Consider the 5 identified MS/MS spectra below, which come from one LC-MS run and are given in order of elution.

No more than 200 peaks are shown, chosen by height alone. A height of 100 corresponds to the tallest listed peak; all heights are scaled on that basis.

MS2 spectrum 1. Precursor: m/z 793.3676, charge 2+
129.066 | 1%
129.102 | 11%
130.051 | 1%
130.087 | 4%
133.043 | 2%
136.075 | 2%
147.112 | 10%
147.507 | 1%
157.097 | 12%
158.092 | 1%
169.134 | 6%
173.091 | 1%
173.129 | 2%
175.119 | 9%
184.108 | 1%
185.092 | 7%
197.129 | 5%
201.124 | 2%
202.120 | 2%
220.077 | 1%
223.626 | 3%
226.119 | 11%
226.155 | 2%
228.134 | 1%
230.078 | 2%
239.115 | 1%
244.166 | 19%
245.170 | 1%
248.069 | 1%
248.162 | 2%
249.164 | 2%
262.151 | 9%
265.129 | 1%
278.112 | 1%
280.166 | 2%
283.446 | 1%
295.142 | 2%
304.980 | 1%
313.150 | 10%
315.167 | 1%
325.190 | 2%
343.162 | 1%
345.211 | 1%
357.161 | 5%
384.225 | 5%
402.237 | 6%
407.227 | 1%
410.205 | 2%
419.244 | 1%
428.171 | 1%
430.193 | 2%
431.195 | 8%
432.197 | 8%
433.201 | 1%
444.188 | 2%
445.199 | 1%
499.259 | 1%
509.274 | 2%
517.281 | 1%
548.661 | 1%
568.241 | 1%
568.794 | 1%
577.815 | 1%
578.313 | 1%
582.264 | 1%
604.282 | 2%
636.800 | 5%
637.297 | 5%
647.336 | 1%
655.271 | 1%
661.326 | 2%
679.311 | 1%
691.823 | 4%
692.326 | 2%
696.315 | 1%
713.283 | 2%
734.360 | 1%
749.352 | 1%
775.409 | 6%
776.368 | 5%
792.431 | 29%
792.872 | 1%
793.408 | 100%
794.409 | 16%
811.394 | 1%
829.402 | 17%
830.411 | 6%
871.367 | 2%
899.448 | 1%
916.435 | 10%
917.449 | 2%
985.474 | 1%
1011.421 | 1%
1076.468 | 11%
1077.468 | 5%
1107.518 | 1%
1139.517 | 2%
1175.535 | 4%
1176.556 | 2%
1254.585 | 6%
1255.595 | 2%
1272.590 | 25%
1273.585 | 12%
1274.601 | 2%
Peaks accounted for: 147.112 y1; 244.166 y2; 345.211 y3; 402.237 y4; 604.282 y6; 661.326 y7; 829.402 y9; 916.435 y10; 1076.468 y11; 1175.535 y12; 1272.590 y13; 636.800 y13^2+; 749.352 y15^2+; 185.092 b2; 313.150 b3; 410.205 b4; 509.274 b5; 129.102 y1-H2O; 130.087 y1-NH3; 226.155 y2-H2O; 384.225 y4-H2O; 499.259 y5-H2O; 811.394 y9-H2O; 1254.585 y13-H2O; 691.823 y14-H2O^2+; 295.142 b3-H2O; 157.097 a2; 792.872 p^2+; 129.066 AG internal; 169.134 PV-CO internal; 197.129 PV internal; 220.077 C[+57.0215]S-CO internal; 226.119 PQ internal; 248.069 C[+57.0215]S internal; 357.161 PVC[+57.0215] internal; 444.188 PVC[+57.0215]S internal; 133.043 Imm-C(cam); 245.170 y2 iso1; 637.297 y13^2+ iso1; 692.326 y14-H2O^2+ iso1; 830.411 y9 iso1; 1077.468 y11 iso1; 1255.595 y13-H2O iso1; 1273.585 y13 iso1
Suggested sequence: SPQPVC[+57.0215]SPAGSDGTPK selected as M+1
How sure: 0.99
Molecular formula: C65H105N19O25S | Explained intensity: 49% | Cleavages seen: 13 of 15 | Measured neutral mass: 1584.721 Da (M+1 peak)

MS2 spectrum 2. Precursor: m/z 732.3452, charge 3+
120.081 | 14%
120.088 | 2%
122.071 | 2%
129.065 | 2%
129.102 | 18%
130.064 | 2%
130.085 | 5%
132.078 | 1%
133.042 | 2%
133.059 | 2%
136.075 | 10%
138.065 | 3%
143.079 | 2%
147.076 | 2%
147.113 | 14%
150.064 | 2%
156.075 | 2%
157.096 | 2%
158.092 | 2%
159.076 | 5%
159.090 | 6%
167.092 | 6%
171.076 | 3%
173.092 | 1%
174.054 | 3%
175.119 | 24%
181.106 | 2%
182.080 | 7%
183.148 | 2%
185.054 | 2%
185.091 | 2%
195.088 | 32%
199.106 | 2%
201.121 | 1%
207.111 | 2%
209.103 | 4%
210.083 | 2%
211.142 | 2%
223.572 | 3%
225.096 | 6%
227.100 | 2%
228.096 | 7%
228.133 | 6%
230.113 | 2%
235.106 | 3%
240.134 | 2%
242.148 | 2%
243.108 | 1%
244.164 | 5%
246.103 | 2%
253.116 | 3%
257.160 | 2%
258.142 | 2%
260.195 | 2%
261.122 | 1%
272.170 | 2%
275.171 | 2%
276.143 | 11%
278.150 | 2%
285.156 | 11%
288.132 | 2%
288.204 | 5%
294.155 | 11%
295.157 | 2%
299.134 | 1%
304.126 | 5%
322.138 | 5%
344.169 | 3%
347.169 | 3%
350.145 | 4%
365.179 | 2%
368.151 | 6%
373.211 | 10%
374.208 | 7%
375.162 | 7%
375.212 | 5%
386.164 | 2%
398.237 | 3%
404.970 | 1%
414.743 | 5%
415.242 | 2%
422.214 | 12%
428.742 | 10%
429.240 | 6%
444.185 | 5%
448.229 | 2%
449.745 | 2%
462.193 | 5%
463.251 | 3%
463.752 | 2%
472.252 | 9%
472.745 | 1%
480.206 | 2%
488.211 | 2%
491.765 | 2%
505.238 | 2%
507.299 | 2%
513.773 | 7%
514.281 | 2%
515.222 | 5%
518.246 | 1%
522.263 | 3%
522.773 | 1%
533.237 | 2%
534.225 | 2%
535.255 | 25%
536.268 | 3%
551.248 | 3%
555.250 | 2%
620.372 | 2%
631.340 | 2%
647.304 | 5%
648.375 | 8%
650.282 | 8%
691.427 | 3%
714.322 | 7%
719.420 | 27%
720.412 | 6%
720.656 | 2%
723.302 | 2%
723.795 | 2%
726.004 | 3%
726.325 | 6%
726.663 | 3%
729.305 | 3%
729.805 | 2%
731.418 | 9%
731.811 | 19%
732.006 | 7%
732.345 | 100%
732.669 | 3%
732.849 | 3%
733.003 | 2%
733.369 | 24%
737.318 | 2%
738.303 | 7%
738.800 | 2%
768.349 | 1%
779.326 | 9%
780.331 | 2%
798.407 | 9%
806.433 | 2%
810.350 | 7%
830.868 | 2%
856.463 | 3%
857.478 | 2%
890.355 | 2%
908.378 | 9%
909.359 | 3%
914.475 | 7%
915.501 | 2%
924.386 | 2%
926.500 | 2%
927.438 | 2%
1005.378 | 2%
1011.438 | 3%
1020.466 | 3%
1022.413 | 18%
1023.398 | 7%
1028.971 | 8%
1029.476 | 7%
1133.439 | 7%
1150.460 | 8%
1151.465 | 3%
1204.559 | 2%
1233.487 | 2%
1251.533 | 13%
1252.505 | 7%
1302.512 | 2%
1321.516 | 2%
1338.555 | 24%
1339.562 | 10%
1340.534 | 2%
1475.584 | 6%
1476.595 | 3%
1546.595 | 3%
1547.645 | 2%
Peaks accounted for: 175.119 y1; 448.229 y3; 535.255 y4; 650.282 y5; 779.326 y6; 908.378 y7; 1022.413 y8; 1150.460 y9; 1251.533 y10; 1338.555 y11; 1475.584 y12; 738.303 y12^2+; 1028.971 y18^2+; 195.088 b2; 294.155 b3; 422.214 b4; 648.375 b6; 719.420 b7; 856.463 b8; 428.742 b8^2+; 472.252 b9^2+; 522.773 b10^2+; 158.092 y1-NH3; 344.169 y2-NH3; 890.355 y7-H2O; 1005.378 y8-NH3; 1133.439 y9-NH3; 1233.487 y10-H2O; 1321.516 y11-NH3; 729.305 y12-H2O^2+; 1020.466 y18-NH3^2+; 276.143 b3-H2O; 463.251 b9-H2O^2+; 513.773 b10-H2O^2+; 167.092 a2; 691.427 a7; 726.004 p-H2O^3+; 726.325 p-NH3^3+; 732.006 p^3+; 129.102 GV-CO internal; 157.096 GV internal; 181.106 AH-CO internal; 209.103 AH internal; 225.096 HS internal; 228.133 VQ internal; 230.113 TQ internal; 242.148 QI internal; 243.108 QN internal; 285.156 GVQ internal; 398.237 GVQI internal; 159.090 Imm-W; 295.157 b3 iso1; 429.240 b8^2+ iso1; 463.752 b9-H2O^2+ iso1; 726.663 p-NH3^3+ iso1; 729.805 y12-H2O^2+ iso1; 732.345 p^3+ iso1; 738.800 y12^2+ iso1; 780.331 y6 iso1; 1029.476 y18^2+ iso1; 1151.465 y9 iso1; 1339.562 y11 iso1; 1476.595 y12 iso1
Suggested sequence: HGVQILAHSTQNEEDSSWR selected as M+1
How sure: 0.99
Molecular formula: C92H140N30O33 | Explained intensity: 57% | Cleavages seen: 16 of 18 | Measured neutral mass: 2194.014 Da (M+1 peak)

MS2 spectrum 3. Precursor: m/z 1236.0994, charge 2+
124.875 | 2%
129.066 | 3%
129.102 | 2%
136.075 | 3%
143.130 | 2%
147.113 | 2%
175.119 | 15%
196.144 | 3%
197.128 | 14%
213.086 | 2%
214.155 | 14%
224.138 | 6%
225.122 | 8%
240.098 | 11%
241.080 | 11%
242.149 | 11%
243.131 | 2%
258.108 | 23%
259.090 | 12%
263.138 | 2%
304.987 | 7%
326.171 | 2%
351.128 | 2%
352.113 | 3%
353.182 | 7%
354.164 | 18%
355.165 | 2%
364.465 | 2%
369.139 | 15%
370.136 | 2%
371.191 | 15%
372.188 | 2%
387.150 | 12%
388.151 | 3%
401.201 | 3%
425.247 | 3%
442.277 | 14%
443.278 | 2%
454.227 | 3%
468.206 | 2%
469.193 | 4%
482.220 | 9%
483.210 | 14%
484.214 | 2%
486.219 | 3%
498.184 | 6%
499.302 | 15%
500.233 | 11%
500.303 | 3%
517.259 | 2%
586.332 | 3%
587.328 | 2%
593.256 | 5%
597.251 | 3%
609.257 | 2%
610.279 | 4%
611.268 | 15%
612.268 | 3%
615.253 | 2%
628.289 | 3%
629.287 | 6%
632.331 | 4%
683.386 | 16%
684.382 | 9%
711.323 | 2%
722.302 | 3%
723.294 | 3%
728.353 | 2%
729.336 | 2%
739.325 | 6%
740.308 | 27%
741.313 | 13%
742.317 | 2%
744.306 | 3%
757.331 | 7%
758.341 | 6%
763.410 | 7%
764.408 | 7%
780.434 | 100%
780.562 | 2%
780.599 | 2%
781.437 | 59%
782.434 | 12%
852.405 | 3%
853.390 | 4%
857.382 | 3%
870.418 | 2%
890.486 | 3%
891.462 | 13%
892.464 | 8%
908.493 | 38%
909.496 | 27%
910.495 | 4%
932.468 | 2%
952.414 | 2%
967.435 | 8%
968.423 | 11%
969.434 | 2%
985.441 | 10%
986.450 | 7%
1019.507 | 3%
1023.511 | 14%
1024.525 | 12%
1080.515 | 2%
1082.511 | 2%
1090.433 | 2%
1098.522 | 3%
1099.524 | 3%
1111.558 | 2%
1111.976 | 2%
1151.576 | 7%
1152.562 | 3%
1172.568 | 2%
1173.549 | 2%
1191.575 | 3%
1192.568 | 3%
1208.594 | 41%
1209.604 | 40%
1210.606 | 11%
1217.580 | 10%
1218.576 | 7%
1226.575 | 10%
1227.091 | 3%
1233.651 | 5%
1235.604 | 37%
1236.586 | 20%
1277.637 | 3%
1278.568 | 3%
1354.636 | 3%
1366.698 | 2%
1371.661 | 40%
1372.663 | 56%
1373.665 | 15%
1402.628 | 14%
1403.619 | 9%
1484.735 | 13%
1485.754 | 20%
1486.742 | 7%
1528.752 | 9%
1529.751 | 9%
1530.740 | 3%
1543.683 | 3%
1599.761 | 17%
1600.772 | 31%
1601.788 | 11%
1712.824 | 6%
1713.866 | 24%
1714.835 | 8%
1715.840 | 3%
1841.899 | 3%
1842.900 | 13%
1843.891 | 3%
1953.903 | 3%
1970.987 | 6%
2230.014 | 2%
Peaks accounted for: 175.119 y1; 442.277 y4; 499.302 y5; 586.332 y6; 683.386 y7; 780.434 y8; 908.493 y9; 1023.511 y10; 1151.576 y11; 1208.594 y12; 1371.661 y13; 1484.735 y14; 1599.761 y15; 1712.824 y16; 1841.899 y17; 242.149 b2; 371.191 b3; 500.233 b4; 628.289 b5; 757.331 b6; 870.418 b7; 985.441 b8; 1098.522 b9; 425.247 y4-NH3; 763.410 y8-NH3; 890.486 y9-H2O; 891.462 y9-NH3; 1191.575 y12-NH3; 1354.636 y13-NH3; 224.138 b2-H2O; 225.122 b2-NH3; 353.182 b3-H2O; 354.164 b3-NH3; 482.220 b4-H2O; 483.210 b4-NH3; 610.279 b5-H2O; 611.268 b5-NH3; 739.325 b6-H2O; 740.308 b6-NH3; 852.405 b7-H2O; 853.390 b7-NH3; 967.435 b8-H2O; 968.423 b8-NH3; 1080.515 b9-H2O; 1543.683 b13-H2O; 1953.903 b17-NH3; 214.155 a2; 729.336 a6; 1226.575 p-NH3^2+; 240.098 EQ-H2O internal; 241.080 EE-H2O internal; 258.108 EQ internal; 259.090 EE internal; 369.139 EEQ-H2O internal; 387.150 EEQ internal; 486.219 QELD internal; 136.075 Imm-Y; 355.165 b3-NH3 iso1; 388.151 EEQ internal iso1; 443.278 y4 iso1; 484.214 b4-NH3 iso1; 500.303 y5 iso1; 612.268 b5-NH3 iso1; 629.287 b5 iso1; 741.313 b6-NH3 iso1; 742.317 b6-NH3 iso2; 758.341 b6 iso1; 764.408 y8-NH3 iso1; 781.437 y8 iso1; 782.434 y8 iso2; 892.464 y9-NH3 iso1; 909.496 y9 iso1; 910.495 y9 iso2; 969.434 b8-NH3 iso1; 986.450 b8 iso1; 1099.524 b9 iso1; 1209.604 y12 iso1; 1210.606 y12 iso2; 1372.663 y13 iso1; 1373.665 y13 iso2; 1600.772 y15 iso1; 1601.788 y15 iso2; 1842.900 y17 iso1; 1843.891 y17 iso2
Suggested sequence: QLEEQELDIYGQDQPPSGPGLR selected as M+2
How sure: 0.99
Molecular formula: C106H165N29O39 | Explained intensity: 74% | Cleavages seen: 18 of 21 | Measured neutral mass: 2470.184 Da (M+2 peak)

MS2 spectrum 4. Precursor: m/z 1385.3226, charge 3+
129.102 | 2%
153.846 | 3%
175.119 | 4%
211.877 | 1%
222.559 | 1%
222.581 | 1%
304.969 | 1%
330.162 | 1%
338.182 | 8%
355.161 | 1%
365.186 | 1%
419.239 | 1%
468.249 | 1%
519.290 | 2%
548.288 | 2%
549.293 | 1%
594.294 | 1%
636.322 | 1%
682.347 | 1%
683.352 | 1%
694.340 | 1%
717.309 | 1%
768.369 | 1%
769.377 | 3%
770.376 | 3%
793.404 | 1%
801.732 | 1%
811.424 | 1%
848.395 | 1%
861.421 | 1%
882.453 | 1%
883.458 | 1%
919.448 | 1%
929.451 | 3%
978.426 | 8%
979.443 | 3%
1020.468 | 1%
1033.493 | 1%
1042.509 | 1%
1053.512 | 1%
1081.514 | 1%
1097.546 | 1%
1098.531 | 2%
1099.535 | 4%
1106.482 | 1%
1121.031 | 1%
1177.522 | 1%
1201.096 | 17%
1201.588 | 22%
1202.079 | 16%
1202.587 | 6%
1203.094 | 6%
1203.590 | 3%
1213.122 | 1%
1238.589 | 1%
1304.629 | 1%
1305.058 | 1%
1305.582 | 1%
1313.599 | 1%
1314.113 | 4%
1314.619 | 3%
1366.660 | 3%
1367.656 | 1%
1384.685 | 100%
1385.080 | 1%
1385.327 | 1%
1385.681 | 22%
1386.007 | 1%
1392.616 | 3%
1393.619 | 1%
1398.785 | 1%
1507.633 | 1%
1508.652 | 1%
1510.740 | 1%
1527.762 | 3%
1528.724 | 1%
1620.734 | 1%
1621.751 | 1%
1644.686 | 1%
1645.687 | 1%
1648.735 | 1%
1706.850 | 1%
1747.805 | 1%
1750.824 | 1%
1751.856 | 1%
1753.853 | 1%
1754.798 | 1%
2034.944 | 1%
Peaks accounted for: 175.119 y1; 338.182 y2; 978.426 y8; 1106.482 y9; 1177.522 y10; 1305.582 y11; 1392.616 y12; 1507.633 y13; 1644.686 y14; 1313.599 y23^2+; 929.451 b8; 1527.762 b15; 1753.853 b17; 468.249 b4-H2O; 1097.546 b10-H2O; 1098.531 b10-NH3; 1510.740 b15-NH3; 1053.512 b20-NH3^2+; 355.161 PEQ internal; 1099.535 b10-NH3 iso1; 1393.619 y12 iso1; 1645.687 y14 iso1
Suggested sequence: VKEENSEISVNAGGIPEQIQSLSVHDSQAQPNANEDYR selected as M+1
How sure: 0.85
Not ruled out: none of these (0.15)
Molecular formula: C173H274N52O67 | Explained intensity: 16% | Cleavages seen: 12 of 37 | Measured neutral mass: 4152.946 Da (M+1 peak)

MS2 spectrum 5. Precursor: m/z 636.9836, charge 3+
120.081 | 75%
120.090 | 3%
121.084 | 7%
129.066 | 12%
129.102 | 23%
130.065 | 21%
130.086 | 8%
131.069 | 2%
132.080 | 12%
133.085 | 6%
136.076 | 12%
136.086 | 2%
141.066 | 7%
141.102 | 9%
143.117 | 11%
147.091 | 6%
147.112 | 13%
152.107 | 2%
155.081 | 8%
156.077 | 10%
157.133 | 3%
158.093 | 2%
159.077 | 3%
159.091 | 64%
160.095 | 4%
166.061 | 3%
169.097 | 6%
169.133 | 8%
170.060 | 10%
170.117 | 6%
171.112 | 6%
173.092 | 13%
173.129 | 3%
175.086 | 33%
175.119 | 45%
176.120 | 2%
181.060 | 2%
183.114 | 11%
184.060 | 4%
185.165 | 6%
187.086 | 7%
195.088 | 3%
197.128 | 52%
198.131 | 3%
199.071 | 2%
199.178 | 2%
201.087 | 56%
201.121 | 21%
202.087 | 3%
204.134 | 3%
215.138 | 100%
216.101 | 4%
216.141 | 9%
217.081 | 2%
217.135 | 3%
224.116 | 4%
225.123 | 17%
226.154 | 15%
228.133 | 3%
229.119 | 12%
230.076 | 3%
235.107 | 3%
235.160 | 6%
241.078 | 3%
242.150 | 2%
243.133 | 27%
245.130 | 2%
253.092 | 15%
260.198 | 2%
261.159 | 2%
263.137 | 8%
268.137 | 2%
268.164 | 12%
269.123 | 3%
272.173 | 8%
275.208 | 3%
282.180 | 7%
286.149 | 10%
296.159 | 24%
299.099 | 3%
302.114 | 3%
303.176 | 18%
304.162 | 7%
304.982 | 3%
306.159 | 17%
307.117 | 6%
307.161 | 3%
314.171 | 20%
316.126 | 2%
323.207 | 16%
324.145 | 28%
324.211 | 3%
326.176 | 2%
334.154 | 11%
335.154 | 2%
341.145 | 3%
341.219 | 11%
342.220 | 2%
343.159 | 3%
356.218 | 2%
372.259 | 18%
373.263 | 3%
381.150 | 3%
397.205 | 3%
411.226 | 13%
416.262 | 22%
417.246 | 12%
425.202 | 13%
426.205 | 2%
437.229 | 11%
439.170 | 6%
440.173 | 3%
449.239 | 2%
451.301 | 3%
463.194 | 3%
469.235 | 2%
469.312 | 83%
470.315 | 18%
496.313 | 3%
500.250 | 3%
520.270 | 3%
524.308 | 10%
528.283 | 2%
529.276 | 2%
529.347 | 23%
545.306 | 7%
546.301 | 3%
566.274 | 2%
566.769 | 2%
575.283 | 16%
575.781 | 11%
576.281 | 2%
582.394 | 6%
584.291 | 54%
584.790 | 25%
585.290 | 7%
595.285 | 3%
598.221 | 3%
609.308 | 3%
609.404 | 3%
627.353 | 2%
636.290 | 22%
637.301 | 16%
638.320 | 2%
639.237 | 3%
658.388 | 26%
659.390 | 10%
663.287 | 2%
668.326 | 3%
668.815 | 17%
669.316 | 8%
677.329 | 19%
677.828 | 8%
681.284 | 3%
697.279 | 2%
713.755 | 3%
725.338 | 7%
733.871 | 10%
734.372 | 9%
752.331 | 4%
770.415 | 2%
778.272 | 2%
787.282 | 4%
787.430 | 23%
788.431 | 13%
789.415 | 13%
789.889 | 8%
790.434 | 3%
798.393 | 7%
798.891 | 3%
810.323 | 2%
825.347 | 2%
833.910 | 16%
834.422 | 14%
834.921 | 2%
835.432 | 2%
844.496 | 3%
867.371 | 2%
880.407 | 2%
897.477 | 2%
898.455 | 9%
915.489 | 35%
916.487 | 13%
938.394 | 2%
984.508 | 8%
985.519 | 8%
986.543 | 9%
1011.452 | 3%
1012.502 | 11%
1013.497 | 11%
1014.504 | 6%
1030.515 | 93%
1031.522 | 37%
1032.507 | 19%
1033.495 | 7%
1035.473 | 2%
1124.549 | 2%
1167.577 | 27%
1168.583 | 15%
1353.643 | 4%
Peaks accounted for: 175.119 y1; 303.176 y2; 416.262 y3; 529.347 y4; 658.388 y5; 787.430 y6; 915.489 y7; 1030.515 y8; 1167.577 y9; 584.291 y9^2+; 1353.643 y10; 677.329 y10^2+; 733.871 y11^2+; 798.393 y12^2+; 833.910 y13^2+; 243.133 b2; 314.171 b3; 158.093 y1-NH3; 286.149 y2-NH3; 897.477 y7-H2O; 898.455 y7-NH3; 449.239 y7-H2O^2+; 1012.502 y8-H2O; 575.283 y9-H2O^2+; 668.326 y10-H2O^2+; 668.815 y10-NH3^2+; 225.123 b2-H2O; 296.159 b3-H2O; 425.202 b4-H2O; 215.138 a2; 173.092 AE-CO internal; 201.087 AE internal; 242.150 LQ internal; 253.092 HN[+0.9840] internal; 324.145 WH internal; 356.218 ELL internal; 381.150 HN[+0.9840]Q internal; 437.229 LWH internal; 439.170 WHN[+0.9840] internal; 500.250 AELW internal; 566.274 ELWH internal; 159.091 Imm-W; 160.095 Imm-W iso1; 176.120 y1 iso1; 216.141 a2 iso1; 426.205 b4-H2O iso1; 440.173 WHN[+0.9840] internal iso1; 575.781 y9-H2O^2+ iso1; 576.281 y9-H2O^2+ iso2; 584.790 y9^2+ iso1; 585.290 y9^2+ iso2; 659.390 y5 iso1; 669.316 y10-NH3^2+ iso1; 677.828 y10^2+ iso1; 734.372 y11^2+ iso1; 788.431 y6 iso1; 798.891 y12^2+ iso1; 916.487 y7 iso1; 1013.497 y8-H2O iso1; 1014.504 y8-H2O iso2; 1031.522 y8 iso1; 1168.583 y9 iso1
Suggested sequence: ELAELWHN[+0.9840]QEELLQR
How sure: 0.99
Molecular formula: C84H129N23O28 | Explained intensity: 51% | Cleavages seen: 13 of 14 | Measured neutral mass: 1907.929 Da

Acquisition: Organism of origin: Mus musculus. Sample conditions: material: male germ cells; time: round spermatids; fraction: fraction 1. The proteins had been digested by trypsin. The instrument in this experiment was Q Exactive HF; ions were fragmented by HCD.